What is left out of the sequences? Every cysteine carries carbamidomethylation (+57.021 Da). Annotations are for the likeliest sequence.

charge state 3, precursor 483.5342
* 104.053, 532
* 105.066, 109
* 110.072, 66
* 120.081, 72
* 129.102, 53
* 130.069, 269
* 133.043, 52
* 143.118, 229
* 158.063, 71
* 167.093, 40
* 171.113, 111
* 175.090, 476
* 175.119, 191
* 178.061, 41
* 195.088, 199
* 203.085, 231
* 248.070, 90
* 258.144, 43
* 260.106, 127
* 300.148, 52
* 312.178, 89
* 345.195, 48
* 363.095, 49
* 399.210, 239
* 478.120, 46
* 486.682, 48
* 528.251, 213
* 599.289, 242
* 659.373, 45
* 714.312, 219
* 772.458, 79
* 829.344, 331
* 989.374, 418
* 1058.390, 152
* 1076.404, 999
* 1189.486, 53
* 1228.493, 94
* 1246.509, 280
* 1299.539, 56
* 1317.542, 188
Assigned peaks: 1076.40: y9; 104.05: imm(M); 175.09: a2; 989.37: y8; 829.34: y7; 1246.51: y11; 599.29: y5; 399.21: y3; 203.09: b2; 143.12: GL-CO internal; 714.31: y6; 528.25: y4; 175.12: y1; 1317.54: y12; 1058.39: y9-H2O; 260.11: b3; 171.11: GL internal; 1228.49: y11-H2O; 248.07: SC internal; 312.18: y2; 110.07: imm(H); 1299.54: y12-H2O; 1189.49: y10; 300.15: y5^2; 133.04: imm(C(cam)); 363.10: SCD internal; 486.68: y8-NH3^2; 478.12: SCDD internal; 258.14: GLS internal
Ranking:
#1 MAGLSCDDAESHR (confidence 0.99)
Modified residues: only the fixed ones
Theoretical neutral mass: 1447.5820 Da
Share of listed intensity explained: 85%
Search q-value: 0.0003
Protein: Thioredoxin domain-containing protein (NEMVEDRAFT_v1g234225, A7RMT9)
Species: Nematostella vectensis
Order taken from the database: none

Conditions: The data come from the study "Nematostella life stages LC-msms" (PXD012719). Organism of origin: Nematostella vectensis. Digestion was done with trypsin. The mass spectrometer was Q Exactive. Fragments with a clear isotope pattern were recalculated as singly charged ions.